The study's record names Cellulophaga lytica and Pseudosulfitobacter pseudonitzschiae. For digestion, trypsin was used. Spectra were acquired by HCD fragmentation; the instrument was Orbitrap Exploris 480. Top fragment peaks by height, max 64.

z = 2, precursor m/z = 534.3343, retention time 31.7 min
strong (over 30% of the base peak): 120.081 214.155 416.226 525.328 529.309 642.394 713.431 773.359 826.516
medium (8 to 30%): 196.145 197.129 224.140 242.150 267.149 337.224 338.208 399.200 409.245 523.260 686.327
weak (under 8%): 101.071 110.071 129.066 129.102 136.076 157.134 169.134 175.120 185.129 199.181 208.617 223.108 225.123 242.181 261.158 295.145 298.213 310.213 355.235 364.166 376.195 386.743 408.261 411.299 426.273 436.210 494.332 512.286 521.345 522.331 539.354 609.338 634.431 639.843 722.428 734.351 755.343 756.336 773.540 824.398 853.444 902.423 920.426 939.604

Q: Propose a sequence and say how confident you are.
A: QIIALLPGSR
ID confidence: secure, 99%
Competing matches: none

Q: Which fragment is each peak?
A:
175.12  y(1)
416.23  y(4)
529.31  y(5)
642.39  y(6)
713.43  y(7)
826.52  y(8)
939.60  y(9)
242.15  b(2)
355.24  b(3)
426.27  b(4)
539.35  b(5)
399.20  y(4)-NH3
512.29  y(5)-NH3
224.14  b(2)-H2O
225.12  b(2)-NH3
337.22  b(3)-H2O
338.21  b(3)-NH3
408.26  b(4)-H2O
409.25  b(4)-NH3
521.35  b(5)-H2O
522.33  b(5)-NH3
634.43  b(6)-H2O
101.07  a(1)
214.16  a(2)
525.33  parent-H2O²⁺
157.13  internal IA-CO
185.13  internal IA
298.21  internal IIA
411.30  internal IIAL

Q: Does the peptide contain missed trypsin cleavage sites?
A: It has none.

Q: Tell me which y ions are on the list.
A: y1, y4, y5, y6, y7, y8 and y9.

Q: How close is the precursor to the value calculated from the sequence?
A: Using the theoretical m/z of 534.3322, one obtains an error of +3.9 ppm.